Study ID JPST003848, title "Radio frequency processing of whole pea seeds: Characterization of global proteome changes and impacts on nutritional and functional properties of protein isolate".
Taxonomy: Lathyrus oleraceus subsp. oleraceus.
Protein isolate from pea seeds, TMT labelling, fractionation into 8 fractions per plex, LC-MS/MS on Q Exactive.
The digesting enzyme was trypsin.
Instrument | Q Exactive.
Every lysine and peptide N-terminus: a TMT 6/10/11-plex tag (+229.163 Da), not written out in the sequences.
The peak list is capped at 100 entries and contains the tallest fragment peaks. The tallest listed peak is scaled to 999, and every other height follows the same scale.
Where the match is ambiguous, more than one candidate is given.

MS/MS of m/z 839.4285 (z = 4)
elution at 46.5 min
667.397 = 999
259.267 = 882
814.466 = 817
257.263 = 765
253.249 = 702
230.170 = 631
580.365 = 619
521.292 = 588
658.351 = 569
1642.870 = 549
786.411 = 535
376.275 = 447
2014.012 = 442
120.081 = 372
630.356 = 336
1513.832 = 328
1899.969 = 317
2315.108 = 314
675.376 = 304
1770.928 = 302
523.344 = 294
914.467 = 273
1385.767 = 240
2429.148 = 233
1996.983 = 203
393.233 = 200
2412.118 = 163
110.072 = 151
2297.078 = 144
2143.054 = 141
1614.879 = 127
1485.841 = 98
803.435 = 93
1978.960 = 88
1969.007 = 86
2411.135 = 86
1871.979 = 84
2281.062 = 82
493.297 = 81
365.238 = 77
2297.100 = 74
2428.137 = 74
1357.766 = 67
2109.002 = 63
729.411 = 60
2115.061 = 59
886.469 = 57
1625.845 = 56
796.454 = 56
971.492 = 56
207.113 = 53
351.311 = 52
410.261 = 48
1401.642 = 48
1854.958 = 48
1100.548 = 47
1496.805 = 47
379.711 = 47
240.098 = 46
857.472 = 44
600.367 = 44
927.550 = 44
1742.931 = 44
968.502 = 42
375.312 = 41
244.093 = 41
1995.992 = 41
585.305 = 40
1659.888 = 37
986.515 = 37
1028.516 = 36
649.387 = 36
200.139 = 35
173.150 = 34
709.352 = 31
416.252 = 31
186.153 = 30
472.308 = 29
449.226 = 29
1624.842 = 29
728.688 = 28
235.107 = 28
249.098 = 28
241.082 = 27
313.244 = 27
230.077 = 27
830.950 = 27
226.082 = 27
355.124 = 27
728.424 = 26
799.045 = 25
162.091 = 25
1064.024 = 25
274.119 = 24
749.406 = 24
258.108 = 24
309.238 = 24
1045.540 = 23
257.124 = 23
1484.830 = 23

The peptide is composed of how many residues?
The peptide is 23 residues long.

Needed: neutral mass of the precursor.
Evaluating 4 × (m/z − 1.00728) gives 3353.685 Da.

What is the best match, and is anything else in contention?
YQHQQGGKQEQENEGNNIFSGFK (0.90)

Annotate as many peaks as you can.
- y1, 376.275
- y2, 523.344
- y3, 580.365
- y4, 667.397
- y5, 814.466
- y6, 927.550
- b1, 393.233
- b2, 521.292
- b3, 658.351
- b4, 786.411
- b5, 914.467
- b6, 971.492
- b7, 1028.516
- b8, 1385.767
- b9, 1513.832
- b10, 1642.870
- b11, 1770.928
- b12, 1899.969
- b13, 2014.012
- b14, 2143.054
- b15++, 1100.548
- y4-H2O, 649.387
- y5-H2O, 796.454
- b5-NH3++, 449.226
- b9-NH3, 1496.805
- b10-NH3, 1625.845
- b13-H2O, 1995.992
- b13-NH3, 1996.983
- b16-NH3, 2297.100
- b17-NH3, 2411.135
- a1, 365.238
- a2, 493.297
- a3, 630.356
- a5, 886.469
- a8, 1357.766
- a9, 1485.841
- a10, 1614.879
- a11, 1742.931
- a12, 1871.979
- a14, 2115.061
- internal FS-CO, 207.113
- internal EN-H2O, 226.082
- internal FS, 235.107
- internal QE-H2O, 240.098
- internal EN, 244.093
- internal QQ, 257.124
- internal QE, 258.108
- internal GGK, 472.308
- internal QGGK, 600.367
- imm. H, 110.072
- imm. F, 120.081
- cleaved tag, 230.170
- b17-NH3 iso1, 2412.118

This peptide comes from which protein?
Legumin A2 (LEGA2, P15838, Pisum sativum), residues 195 to 217 (other genes whose proteins hold it: 4).

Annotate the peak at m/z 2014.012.
m/z 2014.012, ion b13, the first 13 residues (YQHQQGGKQEQEN), charge 1+.

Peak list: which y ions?
y1, y2, y3, y4, y5 and y6.

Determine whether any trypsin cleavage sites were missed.
Count: 1. Location: after K8.